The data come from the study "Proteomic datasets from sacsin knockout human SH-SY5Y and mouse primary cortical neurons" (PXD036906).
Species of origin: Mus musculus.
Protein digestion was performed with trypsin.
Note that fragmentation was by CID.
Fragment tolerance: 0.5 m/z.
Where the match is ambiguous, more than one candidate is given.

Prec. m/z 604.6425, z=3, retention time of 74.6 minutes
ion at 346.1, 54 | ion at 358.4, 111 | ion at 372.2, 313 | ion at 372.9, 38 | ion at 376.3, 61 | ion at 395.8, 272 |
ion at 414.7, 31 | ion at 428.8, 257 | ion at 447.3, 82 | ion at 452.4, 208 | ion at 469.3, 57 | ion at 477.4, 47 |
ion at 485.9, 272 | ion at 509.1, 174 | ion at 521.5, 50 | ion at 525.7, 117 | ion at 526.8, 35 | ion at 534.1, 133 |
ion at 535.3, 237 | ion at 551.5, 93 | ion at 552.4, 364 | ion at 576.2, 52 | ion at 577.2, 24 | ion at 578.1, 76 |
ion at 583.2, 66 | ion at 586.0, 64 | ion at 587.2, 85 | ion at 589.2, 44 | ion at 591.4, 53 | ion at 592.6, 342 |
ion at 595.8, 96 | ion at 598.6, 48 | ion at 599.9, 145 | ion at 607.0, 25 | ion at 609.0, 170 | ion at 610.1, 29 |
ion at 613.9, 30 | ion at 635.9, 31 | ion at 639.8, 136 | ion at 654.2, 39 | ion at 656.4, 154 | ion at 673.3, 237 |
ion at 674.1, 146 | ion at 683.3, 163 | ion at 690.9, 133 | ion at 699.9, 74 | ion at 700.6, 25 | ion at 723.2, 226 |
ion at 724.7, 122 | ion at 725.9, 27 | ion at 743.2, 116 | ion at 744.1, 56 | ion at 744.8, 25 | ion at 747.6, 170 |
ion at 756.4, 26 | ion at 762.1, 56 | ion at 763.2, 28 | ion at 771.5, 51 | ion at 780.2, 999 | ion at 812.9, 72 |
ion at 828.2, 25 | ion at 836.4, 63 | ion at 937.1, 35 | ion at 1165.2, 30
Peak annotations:
y3 +NGR	346.1
y4 +T	447.3
y5 +S	534.1
b7(2+)	525.7
b10(2+) +DLS	683.3
b5-H2O	756.4
Matches: {"[TMT6plex]-ETGWAYLDLSTNGR": 0.90}
Modifications: a TMT 6/10/11-plex tag on the N-terminus
Theoretical neutral mass: 1810.9053 Da
Mass error: +0.2 ppm
Backbone bonds with an ion: 4 of 13
Species: Mus musculus
Neutral mass: 1810.906 Da
Order not shown by the fragments: E1-L7, D8-L9, N12-R14